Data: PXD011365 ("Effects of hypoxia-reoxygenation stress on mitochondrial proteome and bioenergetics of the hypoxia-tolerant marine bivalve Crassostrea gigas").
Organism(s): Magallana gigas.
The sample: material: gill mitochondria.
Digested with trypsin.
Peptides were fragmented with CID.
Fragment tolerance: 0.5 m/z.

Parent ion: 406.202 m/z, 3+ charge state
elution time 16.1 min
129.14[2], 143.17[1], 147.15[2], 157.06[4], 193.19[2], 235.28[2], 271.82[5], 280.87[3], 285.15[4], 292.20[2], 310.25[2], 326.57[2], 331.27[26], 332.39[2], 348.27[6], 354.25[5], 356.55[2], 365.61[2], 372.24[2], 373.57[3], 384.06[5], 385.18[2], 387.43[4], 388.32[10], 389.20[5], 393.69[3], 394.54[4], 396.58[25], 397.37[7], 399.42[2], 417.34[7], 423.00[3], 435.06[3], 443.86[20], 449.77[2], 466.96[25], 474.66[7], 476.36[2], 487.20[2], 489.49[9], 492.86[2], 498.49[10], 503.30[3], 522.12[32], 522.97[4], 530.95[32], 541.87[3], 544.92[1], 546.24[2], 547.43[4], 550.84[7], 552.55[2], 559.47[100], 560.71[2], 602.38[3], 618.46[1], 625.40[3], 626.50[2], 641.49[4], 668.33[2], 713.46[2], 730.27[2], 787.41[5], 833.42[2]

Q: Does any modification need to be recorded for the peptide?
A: The answer is no.

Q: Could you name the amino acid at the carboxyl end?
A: K, that is, lysine.

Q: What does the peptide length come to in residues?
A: Residues: 11.

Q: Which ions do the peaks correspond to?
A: y10^2 = 559.47; y9-18^2 or y9-17^2 = 522.12; y9^2 = 530.95; y3 = 331.27; y8^2 = 466.96; b8^2 = 443.86; y7^2 = 417.34; b2 = 157.06; b3 = 285.15

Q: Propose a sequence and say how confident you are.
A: VGQVSYHDPSK (confident)

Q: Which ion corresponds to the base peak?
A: m/z 559.47 is labelled y10^2, which refers to the last 10 residues (GQVSYHDPSK), charge 2+.

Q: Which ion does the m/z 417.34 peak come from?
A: m/z 417.34: y7^2, the last 7 residues (SYHDPSK), charge 2+.

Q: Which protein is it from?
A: AFG3-like protein 2 (CGI_10019392, K1PNC7), residues 685 to 695 (shared; other genes: 3).